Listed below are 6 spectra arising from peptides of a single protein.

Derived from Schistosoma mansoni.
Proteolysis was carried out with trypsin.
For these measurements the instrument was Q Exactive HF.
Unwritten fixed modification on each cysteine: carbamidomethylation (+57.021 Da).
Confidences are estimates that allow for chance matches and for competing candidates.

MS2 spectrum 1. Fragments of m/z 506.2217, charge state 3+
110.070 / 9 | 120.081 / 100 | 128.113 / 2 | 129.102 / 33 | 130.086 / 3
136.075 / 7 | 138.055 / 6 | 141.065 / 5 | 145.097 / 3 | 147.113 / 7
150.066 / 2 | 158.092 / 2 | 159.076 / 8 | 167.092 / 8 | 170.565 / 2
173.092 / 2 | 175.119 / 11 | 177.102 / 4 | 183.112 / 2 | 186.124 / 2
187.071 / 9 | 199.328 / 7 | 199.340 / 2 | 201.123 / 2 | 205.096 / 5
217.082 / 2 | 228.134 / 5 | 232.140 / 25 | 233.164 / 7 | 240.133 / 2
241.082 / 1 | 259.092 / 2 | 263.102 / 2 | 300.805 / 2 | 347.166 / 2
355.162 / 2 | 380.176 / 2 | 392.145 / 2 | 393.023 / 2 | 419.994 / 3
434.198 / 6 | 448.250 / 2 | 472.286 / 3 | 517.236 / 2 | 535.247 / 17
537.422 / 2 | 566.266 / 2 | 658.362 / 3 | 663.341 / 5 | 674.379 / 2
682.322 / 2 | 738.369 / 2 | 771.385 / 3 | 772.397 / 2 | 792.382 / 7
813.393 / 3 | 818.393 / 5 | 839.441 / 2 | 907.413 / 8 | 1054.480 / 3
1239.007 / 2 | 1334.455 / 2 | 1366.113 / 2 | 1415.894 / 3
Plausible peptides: {"FGEEFDEKTSDGR": 0.99}
Peak identities:
* 120.08 = F immonium
* 158.09 = y1-NH3
* 159.08 = GE-CO internal
* 175.12 = y1
* 177.10 = a2
* 187.07 = GE internal
* 205.10 = b2
* 232.14 = y2
* 241.08 = EE-H2O internal
* 259.09 = EE internal
* 263.10 = FD internal
* 347.17 = y3
* 392.15 = EFD internal
* 434.20 = y4
* 517.24 = y5-H2O
* 535.25 = y5
* 663.34 = y6
* 792.38 = y7
* 907.41 = y8
* 1054.48 = y9

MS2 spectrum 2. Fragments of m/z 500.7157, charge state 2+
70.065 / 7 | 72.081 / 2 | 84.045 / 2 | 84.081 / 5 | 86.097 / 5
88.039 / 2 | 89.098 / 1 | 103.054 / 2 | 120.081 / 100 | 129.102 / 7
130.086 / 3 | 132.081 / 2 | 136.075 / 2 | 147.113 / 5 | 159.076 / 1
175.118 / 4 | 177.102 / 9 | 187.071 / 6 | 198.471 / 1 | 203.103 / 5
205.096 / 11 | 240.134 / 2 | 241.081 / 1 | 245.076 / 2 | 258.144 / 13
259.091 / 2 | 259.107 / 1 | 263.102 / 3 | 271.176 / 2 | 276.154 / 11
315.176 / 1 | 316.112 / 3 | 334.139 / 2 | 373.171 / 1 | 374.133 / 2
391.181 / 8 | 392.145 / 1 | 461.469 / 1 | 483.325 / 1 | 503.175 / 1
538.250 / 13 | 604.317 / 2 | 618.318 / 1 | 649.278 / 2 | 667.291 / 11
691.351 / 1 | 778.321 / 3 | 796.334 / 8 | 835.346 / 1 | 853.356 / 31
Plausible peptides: {"FGEEFDEK": 0.99}
Peak identities:
* 84.05 = E-H2O immonium
* 84.08 = K-NH3 immonium
* 88.04 = D immonium
* 120.08 = F immonium
* 129.10 = y1-H2O
* 130.09 = y1-NH3
* 147.11 = y1
* 159.08 = GE-CO internal
* 177.10 = a2
* 187.07 = GE internal
* 205.10 = b2
* 241.08 = EE-H2O internal
* 245.08 = DE internal
* 258.14 = y2-H2O
* 259.09 = EE internal
* 263.10 = FD internal
* 276.15 = y2
* 316.11 = GEE internal
* 334.14 = b3
* 373.17 = y3-H2O
* 374.13 = EFD-H2O internal
* 391.18 = y3
* 392.15 = EFD internal
* 538.25 = y4
* 649.28 = y5-H2O
* 667.29 = y5
* 778.32 = y6-H2O
* 796.33 = y6
* 835.35 = y7-H2O
* 853.36 = y7

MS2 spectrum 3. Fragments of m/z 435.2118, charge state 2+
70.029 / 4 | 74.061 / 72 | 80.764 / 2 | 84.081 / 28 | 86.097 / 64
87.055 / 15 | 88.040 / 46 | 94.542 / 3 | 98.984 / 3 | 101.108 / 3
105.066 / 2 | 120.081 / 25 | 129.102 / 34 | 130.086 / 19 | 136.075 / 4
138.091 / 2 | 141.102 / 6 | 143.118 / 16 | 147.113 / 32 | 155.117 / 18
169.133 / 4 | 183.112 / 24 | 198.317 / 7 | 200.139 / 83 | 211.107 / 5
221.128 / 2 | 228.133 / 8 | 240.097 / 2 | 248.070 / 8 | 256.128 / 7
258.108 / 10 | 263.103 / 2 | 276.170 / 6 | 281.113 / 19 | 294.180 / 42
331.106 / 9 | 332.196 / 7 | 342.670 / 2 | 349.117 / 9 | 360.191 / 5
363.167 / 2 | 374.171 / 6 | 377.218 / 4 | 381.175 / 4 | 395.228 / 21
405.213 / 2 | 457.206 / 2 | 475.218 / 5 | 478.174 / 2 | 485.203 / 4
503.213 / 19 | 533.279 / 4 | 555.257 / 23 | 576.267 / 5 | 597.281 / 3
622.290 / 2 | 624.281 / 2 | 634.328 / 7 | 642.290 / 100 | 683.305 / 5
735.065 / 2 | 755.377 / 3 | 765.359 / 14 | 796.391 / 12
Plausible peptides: {"NLSCTFK": 0.99}
Peak identities:
* 74.06 = T immonium
* 84.08 = K-NH3 immonium
* 86.10 = L/I immonium
* 87.06 = a1
* 101.11 = K immonium
* 120.08 = F immonium
* 129.10 = y1-H2O
* 130.09 = y1-NH3
* 147.11 = y1
* 200.14 = a2
* 211.11 = b2-NH3
* 228.13 = b2
* 248.07 = SC internal
* 276.17 = y2-H2O
* 294.18 = y2
* 331.11 = SCT-H2O internal
* 349.12 = SCT internal
* 377.22 = y3-H2O
* 395.23 = y3
* 555.26 = y4
* 624.28 = y5-H2O
* 642.29 = y5
* 755.38 = y6

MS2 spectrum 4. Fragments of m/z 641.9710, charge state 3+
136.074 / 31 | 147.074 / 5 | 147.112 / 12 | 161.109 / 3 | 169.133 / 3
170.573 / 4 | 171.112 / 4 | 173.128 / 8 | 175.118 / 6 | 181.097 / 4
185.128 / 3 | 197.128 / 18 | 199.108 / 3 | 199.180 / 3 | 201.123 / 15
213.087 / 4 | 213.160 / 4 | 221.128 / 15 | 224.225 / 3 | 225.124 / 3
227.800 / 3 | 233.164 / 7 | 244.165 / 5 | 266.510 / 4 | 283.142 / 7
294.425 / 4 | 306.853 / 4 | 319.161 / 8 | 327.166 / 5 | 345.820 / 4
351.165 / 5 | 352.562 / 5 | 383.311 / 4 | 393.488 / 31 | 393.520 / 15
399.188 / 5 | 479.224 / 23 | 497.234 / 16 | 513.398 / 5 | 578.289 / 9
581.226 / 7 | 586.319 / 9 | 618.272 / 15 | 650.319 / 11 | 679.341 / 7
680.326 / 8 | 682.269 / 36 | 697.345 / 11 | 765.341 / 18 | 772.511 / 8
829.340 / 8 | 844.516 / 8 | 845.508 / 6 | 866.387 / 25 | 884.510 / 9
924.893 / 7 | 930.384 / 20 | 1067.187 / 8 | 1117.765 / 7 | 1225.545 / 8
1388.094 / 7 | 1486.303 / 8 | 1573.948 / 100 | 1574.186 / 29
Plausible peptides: {"[-17.0265]-QIGNTVTPTVTFTM[+15.9949]DGDK": 0.99}
Peak identities:
* 147.11 = y1
* 197.13 = a2
* 225.12 = b2
* 319.16 = y3
* 479.22 = b5-H2O
* 497.23 = b5
* 578.29 = b6-H2O
* 581.23 = y5
* 618.27 = y6-CH4SO
* 679.34 = b7-H2O
* 680.33 = b7-NH3
* 682.27 = y6
* 697.35 = b7
* 765.34 = y7-CH4SO
* 829.34 = y7
* 866.39 = y8-CH4SO
* 930.38 = y8

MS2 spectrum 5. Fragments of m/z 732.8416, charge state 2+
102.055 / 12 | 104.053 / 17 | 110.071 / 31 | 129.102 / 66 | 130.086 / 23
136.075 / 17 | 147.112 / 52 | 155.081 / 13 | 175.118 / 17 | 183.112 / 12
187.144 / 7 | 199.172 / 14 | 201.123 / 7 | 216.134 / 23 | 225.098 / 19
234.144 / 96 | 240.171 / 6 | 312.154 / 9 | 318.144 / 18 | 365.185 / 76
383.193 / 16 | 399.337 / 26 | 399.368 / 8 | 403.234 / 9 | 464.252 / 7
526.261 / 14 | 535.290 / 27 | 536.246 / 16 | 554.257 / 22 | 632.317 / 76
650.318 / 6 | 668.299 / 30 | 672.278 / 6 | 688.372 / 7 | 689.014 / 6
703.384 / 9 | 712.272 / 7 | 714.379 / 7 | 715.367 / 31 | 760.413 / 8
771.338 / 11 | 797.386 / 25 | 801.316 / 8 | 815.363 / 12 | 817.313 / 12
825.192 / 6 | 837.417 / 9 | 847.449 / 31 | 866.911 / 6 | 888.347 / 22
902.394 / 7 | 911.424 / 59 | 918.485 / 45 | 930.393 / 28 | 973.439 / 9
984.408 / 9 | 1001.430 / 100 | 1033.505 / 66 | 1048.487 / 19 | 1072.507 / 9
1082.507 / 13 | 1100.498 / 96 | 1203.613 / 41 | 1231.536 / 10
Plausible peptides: {"LSESHNFDAVMSK": 0.99}
Peak identities:
* 102.06 = E immonium
* 104.05 = M immonium
* 110.07 = H immonium
* 129.10 = y1-H2O
* 130.09 = y1-NH3
* 147.11 = y1
* 183.11 = b2-H2O
* 201.12 = b2
* 216.13 = y2-H2O
* 225.10 = SH internal
* 234.14 = y2
* 312.15 = b3-H2O
* 365.19 = y3
* 464.25 = y4
* 526.26 = a5
* 535.29 = y5
* 536.25 = b5-H2O
* 554.26 = b5
* 650.32 = y6
* 668.30 = b6
* 797.39 = y7
* 815.36 = b7
* 902.39 = a8
* 911.42 = y8
* 930.39 = b8
* 973.44 = a9
* 984.41 = b9-NH3
* 1001.43 = b9
* 1048.49 = y9
* 1072.51 = a10
* 1100.50 = b10
* 1231.54 = b11
Likely interfering peptide: YPGIDASKPISCR (2+, m/z 732.37): y1 175.12, b3 318.14, y5 632.32, y6 760.41, y7 847.45, y8 918.49, y9 1033.51, y11 1203.61

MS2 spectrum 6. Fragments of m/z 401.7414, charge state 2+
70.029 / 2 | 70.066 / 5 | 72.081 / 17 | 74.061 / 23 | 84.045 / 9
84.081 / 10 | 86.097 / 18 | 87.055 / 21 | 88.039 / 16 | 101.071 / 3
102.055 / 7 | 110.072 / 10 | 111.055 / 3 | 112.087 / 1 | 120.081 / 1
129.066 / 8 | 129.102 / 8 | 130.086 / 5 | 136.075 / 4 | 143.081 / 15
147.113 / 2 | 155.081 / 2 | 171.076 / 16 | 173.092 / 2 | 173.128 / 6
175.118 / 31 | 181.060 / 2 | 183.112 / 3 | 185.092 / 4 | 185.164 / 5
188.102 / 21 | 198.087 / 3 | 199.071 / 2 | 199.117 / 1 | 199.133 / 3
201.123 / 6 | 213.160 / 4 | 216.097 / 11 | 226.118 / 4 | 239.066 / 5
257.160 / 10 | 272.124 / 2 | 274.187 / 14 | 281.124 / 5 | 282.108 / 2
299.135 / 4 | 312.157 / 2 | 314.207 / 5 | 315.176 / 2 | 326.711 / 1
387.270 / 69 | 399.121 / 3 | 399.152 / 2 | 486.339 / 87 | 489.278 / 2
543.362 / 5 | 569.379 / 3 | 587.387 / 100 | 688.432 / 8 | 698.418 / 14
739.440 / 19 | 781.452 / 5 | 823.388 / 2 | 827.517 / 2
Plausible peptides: {"NTTVIVR": 0.99}
Peak identities:
* 72.08 = V immonium
* 74.06 = T immonium
* 86.10 = L/I immonium
* 87.06 = a1
* 112.09 = R-NH3 immonium
* 173.13 = TV-CO internal
* 175.12 = y1
* 183.11 = TV-H2O internal
* 185.16 = VI-CO internal
* 188.10 = a2
* 198.09 = b2-H2O
* 199.07 = b2-NH3
* 201.12 = TV internal
* 213.16 = VI internal
* 216.10 = b2
* 257.16 = y2-NH3
* 274.19 = y2
* 299.14 = b3-H2O
* 314.21 = TVI internal
* 387.27 = y3
* 486.34 = y4
* 569.38 = y5-H2O
* 587.39 = y5
* 688.43 = y6

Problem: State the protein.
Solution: 14 kDa fatty acid-binding protein (P29498).

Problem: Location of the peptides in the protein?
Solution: LSESHNFDAVMSK (10-22), QIGNTVTPTVTFTMDGDK (31-48), NLSCTFK (59-65), FGEEFDEK (66-73), FGEEFDEKTSDGR (66-78), NTTVIVR (101-107).

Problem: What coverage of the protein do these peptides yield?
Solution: 58 out of 133 residues (44%).